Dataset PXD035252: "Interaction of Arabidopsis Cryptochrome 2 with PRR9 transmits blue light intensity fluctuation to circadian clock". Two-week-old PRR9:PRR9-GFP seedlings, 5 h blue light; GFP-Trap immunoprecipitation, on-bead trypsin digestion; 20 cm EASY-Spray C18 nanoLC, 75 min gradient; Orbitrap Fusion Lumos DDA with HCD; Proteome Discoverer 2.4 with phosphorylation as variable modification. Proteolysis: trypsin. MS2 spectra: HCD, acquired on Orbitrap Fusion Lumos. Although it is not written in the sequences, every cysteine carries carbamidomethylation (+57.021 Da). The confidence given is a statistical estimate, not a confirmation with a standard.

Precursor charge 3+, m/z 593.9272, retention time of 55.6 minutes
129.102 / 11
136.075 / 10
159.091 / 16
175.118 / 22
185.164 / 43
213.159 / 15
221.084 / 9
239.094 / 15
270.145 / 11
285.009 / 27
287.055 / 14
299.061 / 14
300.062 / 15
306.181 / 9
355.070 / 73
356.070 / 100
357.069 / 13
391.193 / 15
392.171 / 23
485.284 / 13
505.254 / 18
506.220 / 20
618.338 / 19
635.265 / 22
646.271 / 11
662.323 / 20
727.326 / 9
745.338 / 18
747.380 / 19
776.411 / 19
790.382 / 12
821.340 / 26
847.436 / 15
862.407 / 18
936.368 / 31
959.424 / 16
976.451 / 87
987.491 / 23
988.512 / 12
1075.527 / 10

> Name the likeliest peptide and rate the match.
EKDSADVVDWEDSER (confidence 0.99)

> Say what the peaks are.
mz,ion
159.091,Imm-W
175.118,y1
391.193,y3
506.220,y4
635.265,y5
646.271,b6
727.326,b7-H2O
745.338,b7
821.340,y6
936.368,y7
959.424,b9
Probable co-eluting peptide: LVNDELIGCR, 2+, precursor 594.81. Ions: b2 213.159, y3 392.171, y4 505.254, y5 618.338, y6 747.380, y7 862.407, y8 976.451